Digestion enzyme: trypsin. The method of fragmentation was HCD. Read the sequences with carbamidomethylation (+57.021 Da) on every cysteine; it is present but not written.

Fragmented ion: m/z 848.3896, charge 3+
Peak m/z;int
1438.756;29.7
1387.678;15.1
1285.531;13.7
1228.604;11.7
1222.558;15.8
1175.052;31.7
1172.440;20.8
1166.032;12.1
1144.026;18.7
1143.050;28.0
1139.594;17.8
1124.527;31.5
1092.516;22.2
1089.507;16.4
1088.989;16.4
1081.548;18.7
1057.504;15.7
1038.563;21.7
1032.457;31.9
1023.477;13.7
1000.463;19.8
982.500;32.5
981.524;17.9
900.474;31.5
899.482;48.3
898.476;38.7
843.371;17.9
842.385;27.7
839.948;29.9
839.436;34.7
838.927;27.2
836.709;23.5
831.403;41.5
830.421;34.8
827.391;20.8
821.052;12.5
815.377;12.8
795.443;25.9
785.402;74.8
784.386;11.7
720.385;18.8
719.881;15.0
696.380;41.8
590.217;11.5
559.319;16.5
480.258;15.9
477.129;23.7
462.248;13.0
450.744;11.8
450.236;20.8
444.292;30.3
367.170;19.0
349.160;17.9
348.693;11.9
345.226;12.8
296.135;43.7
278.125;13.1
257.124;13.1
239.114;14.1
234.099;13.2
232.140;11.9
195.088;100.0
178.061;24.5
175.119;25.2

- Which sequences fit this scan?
  GHTAISYCHETM(ox)TGWVHDVLGR, confident

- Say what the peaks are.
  {"b2": 195.088, "b3": 296.135, "y6": 696.380, "y17++": 1032.457, "y19++": 1124.527, "y4": 444.292, "parent-H2O+++": 842.385, "y7": 795.443, "y1": 175.119, "y19-CH4SO++": 1092.516, "y14++": 827.391, "y17-CH4SO++": 1000.463, "b4": 367.170, "b4-H2O": 349.160, "y8": 981.524, "y10": 1139.594, "y5": 559.319, "y18++": 1088.989, "b5": 480.258, "y12": 1387.678, "int. HT": 239.114, "b3-H2O": 278.125, "b5-H2O": 462.248, "y3": 345.226, "y20-H2O++": 1166.032, "y6++": 348.693, "y2": 232.140}

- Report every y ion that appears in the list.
  y1, y2, y3, y4, y5, y6, y7, y8, y10, y12, y14, y17, y18 and y19.

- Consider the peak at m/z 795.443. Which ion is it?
  The peak at m/z 795.443 is assigned to y7, which represents the last 7 residues (VHDVLGR), charge 1+.

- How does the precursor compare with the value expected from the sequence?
  Calculated m/z: 848.3900; error: -0.5 ppm.